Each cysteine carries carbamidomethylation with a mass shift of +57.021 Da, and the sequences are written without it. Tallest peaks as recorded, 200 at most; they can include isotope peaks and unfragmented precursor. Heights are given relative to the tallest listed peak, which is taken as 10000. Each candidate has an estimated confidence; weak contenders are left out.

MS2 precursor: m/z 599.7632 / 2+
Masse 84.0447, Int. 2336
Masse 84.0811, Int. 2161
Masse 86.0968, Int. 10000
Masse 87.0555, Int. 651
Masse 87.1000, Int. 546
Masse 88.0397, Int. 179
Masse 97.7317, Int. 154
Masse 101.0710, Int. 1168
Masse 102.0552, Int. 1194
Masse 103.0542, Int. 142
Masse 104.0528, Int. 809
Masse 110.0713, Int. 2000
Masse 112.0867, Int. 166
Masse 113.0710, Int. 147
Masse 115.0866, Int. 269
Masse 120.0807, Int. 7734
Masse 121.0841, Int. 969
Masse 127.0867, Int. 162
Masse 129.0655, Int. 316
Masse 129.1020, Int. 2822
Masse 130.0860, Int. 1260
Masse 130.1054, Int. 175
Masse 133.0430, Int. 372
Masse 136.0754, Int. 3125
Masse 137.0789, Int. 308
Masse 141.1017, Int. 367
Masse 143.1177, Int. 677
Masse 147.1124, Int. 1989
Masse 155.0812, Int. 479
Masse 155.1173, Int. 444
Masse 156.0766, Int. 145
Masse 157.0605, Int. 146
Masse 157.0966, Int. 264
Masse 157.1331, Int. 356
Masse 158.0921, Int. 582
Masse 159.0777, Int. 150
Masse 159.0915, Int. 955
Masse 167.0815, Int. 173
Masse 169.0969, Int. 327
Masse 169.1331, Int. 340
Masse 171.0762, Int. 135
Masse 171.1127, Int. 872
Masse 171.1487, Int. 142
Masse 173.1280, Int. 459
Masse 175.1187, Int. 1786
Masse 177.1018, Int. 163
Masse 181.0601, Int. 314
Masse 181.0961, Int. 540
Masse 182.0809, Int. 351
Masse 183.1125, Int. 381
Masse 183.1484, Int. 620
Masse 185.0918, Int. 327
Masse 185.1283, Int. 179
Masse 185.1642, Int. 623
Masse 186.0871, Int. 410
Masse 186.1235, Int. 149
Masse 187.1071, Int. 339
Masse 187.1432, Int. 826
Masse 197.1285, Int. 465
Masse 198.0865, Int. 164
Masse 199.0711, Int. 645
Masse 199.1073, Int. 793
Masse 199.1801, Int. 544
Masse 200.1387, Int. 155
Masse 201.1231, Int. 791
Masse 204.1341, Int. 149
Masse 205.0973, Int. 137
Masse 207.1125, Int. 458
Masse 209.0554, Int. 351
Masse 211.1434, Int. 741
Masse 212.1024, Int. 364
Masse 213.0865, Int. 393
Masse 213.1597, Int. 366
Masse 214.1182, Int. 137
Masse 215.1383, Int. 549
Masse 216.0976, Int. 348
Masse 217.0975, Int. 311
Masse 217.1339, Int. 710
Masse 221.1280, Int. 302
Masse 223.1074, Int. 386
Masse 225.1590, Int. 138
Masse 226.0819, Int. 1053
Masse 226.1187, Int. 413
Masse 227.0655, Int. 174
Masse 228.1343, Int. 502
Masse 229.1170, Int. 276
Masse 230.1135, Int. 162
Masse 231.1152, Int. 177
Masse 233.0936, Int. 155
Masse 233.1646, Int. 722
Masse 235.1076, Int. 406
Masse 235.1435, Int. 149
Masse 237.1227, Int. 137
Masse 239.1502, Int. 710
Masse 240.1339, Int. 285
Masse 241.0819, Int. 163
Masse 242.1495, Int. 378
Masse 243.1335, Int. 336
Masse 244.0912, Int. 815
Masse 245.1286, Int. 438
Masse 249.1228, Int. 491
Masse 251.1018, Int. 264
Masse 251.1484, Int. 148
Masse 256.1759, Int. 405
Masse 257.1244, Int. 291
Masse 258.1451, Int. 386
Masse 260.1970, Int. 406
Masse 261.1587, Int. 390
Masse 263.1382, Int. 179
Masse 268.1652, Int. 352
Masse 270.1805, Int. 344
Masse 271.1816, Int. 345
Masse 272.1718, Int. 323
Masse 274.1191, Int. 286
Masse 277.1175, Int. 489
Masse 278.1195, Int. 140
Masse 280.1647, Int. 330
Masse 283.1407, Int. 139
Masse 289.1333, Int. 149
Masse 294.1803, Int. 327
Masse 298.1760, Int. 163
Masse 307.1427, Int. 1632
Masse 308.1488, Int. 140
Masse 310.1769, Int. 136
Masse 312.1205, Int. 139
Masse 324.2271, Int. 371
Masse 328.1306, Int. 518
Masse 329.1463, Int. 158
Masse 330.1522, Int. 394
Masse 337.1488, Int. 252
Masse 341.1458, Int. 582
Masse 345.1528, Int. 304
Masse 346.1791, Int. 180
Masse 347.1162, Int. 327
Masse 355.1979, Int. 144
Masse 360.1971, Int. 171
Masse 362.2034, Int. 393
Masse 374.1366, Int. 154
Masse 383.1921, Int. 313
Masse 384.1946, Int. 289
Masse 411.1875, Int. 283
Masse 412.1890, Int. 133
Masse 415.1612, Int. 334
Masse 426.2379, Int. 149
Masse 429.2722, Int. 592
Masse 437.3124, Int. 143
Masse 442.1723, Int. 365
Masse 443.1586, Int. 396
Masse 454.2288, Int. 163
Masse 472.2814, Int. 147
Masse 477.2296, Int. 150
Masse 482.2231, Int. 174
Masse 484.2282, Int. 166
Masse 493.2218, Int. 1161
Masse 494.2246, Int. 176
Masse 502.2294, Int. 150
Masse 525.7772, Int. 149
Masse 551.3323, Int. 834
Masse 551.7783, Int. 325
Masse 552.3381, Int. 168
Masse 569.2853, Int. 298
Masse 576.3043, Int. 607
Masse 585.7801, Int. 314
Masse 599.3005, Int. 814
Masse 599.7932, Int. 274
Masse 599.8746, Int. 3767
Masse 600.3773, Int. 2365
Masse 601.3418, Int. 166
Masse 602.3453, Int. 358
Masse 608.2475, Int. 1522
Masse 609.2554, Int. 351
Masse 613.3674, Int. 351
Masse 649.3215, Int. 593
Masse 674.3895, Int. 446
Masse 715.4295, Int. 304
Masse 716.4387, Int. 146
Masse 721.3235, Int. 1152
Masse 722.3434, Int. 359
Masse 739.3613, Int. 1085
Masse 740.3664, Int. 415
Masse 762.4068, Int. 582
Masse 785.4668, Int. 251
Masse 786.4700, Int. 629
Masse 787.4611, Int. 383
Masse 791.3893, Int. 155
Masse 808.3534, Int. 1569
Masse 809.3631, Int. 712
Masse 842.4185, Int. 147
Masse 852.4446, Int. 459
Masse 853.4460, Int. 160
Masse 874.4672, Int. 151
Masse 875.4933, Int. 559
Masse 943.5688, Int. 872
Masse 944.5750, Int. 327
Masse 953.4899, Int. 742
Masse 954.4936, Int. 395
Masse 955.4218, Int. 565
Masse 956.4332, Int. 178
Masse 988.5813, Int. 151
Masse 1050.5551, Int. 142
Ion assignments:
147.1124 → y1 +K
307.1427 → y2 +C
493.2218 → y3 +W
608.2475 → y4 +D
721.3235 → y5 +L
808.3534 → y6 +S
955.4218 → y7 +F
244.0912 → b2 +EN
129.1020 → y1-H2O
130.0860 → y1-NH3
289.1333 → y2-H2O
226.0819 → b2-H2O
227.0655 → b2-NH3
374.1366 → b3-NH3
102.0552 → a1
216.0976 → a2
502.2294 → internal SLDW
84.0447 → imm(E-H2O)
84.0811 → imm(K-NH3)
86.0968 → imm(L/I)
87.0555 → imm(N)
88.0397 → imm(D)
120.0807 → imm(F)
133.0430 → imm(C(cam))
159.0915 → imm(W)
87.1000 → imm(L/I) isotope
121.0841 → imm(F) isotope
130.1054 → y1-H2O isotope
308.1488 → y2 isotope
494.2246 → y3 isotope
609.2554 → y4 isotope
809.3631 → y6 isotope
956.4332 → y7 isotope
Match: ENFSLDWCK [0.99]
Modified residues: only the fixed ones | Chemical formula: C53H75N13O17S | Calculated mass: 1197.5125 Da | Precursor mass error: -0.5 ppm | Source protein: Thymidylate kinase (Dtymk, P97930) | Protein positions: 110-118 | Protein's organism: Mus musculus | Measured neutral mass: 1197.512 Da

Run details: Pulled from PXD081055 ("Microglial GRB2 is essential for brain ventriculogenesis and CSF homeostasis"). The sample under study is from Mus musculus. Conditions of this sample: material: whole brain; genotype: wild type (Grb2 fl/fl control). Protease used: trypsin. Note that the data were acquired on Q Exactive Plus with HCD fragmentation.